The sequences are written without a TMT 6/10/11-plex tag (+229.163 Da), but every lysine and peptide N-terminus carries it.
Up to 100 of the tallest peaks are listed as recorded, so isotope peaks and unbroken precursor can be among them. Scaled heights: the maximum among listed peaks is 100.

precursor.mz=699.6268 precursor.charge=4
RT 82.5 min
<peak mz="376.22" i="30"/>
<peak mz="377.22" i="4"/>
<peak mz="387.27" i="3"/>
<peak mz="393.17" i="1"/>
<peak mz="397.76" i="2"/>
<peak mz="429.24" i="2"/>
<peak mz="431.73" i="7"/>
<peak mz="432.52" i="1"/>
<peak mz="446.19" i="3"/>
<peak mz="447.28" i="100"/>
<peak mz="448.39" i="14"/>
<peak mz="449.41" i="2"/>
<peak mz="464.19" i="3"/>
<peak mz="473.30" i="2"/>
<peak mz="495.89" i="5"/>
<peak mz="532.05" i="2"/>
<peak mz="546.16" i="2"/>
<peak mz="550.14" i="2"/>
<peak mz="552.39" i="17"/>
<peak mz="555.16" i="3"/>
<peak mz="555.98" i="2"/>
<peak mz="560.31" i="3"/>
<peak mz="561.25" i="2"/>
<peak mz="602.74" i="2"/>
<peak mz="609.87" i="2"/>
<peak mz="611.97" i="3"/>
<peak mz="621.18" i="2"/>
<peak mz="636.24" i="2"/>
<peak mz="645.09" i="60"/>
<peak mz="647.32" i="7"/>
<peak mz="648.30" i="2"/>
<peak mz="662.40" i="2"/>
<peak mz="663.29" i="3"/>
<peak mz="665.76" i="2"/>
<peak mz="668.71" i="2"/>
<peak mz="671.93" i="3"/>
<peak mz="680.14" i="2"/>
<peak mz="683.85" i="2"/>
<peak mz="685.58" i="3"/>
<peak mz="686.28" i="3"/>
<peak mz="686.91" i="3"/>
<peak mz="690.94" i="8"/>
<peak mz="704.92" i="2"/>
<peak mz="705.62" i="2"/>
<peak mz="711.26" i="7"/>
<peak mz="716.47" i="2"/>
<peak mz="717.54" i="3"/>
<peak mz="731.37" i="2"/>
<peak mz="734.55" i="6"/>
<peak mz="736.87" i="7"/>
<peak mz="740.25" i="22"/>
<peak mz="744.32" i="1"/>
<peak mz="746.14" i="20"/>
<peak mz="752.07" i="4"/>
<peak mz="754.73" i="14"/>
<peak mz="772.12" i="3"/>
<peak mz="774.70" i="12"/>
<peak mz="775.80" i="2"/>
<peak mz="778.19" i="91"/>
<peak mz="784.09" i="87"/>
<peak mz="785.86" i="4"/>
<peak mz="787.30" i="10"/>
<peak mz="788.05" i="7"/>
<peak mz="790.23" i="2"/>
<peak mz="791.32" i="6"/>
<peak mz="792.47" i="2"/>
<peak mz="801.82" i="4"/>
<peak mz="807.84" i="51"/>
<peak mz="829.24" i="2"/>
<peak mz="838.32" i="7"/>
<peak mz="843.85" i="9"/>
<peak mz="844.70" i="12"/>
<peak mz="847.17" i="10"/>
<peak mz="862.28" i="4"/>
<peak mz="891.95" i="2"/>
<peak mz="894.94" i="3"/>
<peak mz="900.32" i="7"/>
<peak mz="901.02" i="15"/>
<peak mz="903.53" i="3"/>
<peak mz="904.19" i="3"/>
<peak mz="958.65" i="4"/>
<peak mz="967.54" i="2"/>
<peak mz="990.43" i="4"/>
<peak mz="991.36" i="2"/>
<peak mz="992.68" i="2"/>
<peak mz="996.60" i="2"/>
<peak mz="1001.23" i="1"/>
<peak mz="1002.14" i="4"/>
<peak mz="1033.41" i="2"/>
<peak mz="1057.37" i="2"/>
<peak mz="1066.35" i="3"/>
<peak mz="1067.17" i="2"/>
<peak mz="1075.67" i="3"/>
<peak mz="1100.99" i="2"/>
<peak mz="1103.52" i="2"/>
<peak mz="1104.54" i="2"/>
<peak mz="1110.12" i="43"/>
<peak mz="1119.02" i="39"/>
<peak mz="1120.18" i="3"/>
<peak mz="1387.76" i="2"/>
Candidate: YAPTEAQLNAVDALIDSM(ox)SLAK (almost certain)
Modifications: oxidation on M18
Chemical formula: C117[13C]8H205N27[15N]2O40S
Monoisotopic mass: 2794.4828 Da
Mass error: -1.7 ppm
Matched intensity: 48%
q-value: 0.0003
Protein match: X-ray repair cross-complementing protein 5 (XRCC5, P13010)
Measured neutral mass: 2794.478 Da
Peak labels:
ion	m/z
y1	376.22
y1 M+1	377.22
b2-H2O	446.19
y2	447.28
y2 M+1	448.39
b2	464.19
b8++	552.39
y3	560.31
b10++	645.09
y12++	754.73
b13-H2O++	778.19
b13++	787.30
b5	791.32
b5 M+1	792.47
b14++	843.85
y14++	847.17
b6	862.28
y15++	903.53
b7	990.43
b7 M+1	991.36
y7	996.60
b19++	1119.02

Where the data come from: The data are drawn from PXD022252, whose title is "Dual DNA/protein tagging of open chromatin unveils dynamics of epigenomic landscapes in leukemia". The sample analysed here came from Homo sapiens. Proteins were cut into peptides with trypsin. Run on LTQ Orbitrap, fragmented with CID. Expect fragment mass errors of up to 0.5 m/z.